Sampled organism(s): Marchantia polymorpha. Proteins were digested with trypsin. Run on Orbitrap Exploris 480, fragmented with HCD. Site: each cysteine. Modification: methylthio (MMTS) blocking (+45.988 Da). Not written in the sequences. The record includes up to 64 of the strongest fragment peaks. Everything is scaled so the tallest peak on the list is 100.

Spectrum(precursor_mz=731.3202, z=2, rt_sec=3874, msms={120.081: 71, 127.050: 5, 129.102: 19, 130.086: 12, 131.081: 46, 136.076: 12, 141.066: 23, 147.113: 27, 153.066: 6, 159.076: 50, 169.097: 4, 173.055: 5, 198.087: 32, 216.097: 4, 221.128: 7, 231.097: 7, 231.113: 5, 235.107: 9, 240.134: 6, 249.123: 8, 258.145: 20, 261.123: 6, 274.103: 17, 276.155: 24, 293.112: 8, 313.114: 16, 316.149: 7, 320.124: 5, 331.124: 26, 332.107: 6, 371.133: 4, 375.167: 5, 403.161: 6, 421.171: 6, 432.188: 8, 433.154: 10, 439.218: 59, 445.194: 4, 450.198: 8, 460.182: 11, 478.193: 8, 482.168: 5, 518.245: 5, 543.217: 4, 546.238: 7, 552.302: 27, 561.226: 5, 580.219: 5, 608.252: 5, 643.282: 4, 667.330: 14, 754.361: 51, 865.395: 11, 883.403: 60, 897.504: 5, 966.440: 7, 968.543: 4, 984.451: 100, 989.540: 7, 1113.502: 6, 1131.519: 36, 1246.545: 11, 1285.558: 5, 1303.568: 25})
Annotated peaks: 147.113 -> y1 +K, 276.155 -> y2 +E, 439.218 -> y3 +Y, 552.302 -> y4 +I, 667.330 -> y5 +D, 754.361 -> y6 +S, 883.403 -> y7 +E, 984.451 -> y8 +T, 1131.519 -> y9 +F, 1246.545 -> y10 +D, 1303.568 -> y11 +G, 159.076 -> b2 +GT, 216.097 -> b3 +G, 331.124 -> b4 +D, 478.193 -> b5 +F, 129.102 -> y1-H2O, 130.086 -> y1-NH3, 258.145 -> y2-H2O, 865.395 -> y7-H2O, 966.440 -> y8-H2O, 1113.502 -> y9-H2O, 1285.558 -> y11-H2O, 643.282 -> y11-H2O²⁺, 141.066 -> b2-H2O, 198.087 -> b3-H2O, 313.114 -> b4-H2O, 460.182 -> b5-H2O, 561.226 -> b6-H2O, 131.081 -> a2, 450.198 -> a5, 173.055 -> internal GD, 221.128 -> internal FT-CO, 231.097 -> internal TE, 231.113 -> internal FT-H2O, 249.123 -> internal FT, 274.103 -> internal TGD, 293.112 -> internal YE, 316.149 -> internal SDI, 320.124 -> internal GDF, 332.107 -> internal ESD, 421.171 -> internal TGDF, 433.154 -> internal TESD, 445.194 -> internal ESDI, 120.081 -> Imm-F, 136.076 -> Imm-Y
Sequences that fit: {"GTGDFTESDIYEK": "very high"}
Monoisotopic mass: 1460.6307 Da
Mass error: -3.3 ppm
Bonds covered: 11 of 12
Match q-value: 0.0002
Organism: Marchantia polymorpha
Stretches of unproven order: G1-T2